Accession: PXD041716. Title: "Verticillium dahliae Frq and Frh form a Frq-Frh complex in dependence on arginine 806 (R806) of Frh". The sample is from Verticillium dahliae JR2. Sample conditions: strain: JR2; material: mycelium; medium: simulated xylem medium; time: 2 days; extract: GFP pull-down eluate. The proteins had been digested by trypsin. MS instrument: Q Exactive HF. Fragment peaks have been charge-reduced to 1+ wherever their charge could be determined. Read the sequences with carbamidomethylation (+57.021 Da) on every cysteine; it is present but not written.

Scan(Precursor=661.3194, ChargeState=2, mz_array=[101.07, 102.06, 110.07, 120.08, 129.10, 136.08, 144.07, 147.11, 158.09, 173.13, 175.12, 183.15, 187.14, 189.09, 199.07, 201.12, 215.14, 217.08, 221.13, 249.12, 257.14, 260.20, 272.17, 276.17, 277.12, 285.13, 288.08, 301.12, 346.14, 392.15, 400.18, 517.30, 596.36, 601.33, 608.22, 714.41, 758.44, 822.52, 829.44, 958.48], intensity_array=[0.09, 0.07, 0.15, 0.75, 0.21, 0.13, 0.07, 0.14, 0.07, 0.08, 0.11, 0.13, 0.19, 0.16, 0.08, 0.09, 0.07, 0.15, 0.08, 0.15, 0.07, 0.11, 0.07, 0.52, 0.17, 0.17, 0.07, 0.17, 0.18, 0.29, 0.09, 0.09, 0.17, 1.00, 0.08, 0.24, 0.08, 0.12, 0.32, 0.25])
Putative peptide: DTFEDIPLDTR
Probability correct: 0.99
Next best: n/a
Theoretical neutral mass: 1320.6198 Da; Matched intensity: 65%; Bond coverage: 7 of 10; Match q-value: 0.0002; Precursor neutral mass: 1320.624 Da
Ions assigned: 102.06 is imm. E | 120.08 is imm. F | 158.09 is y(1)-NH3 | 175.12 is y(1) | 189.09 is a(2) | 199.07 is b(2)-H2O | 217.08 is b(2) | 221.13 is internal-TF-CO | 249.12 is internal-TF | 276.17 is y(2) | 277.12 is internal-FE | 346.14 is b(3)-H2O | 392.15 is internal-FED | 601.33 is y(5) | 608.22 is b(5) | 714.41 is y(6) | 829.44 is y(7) | 958.48 is y(8)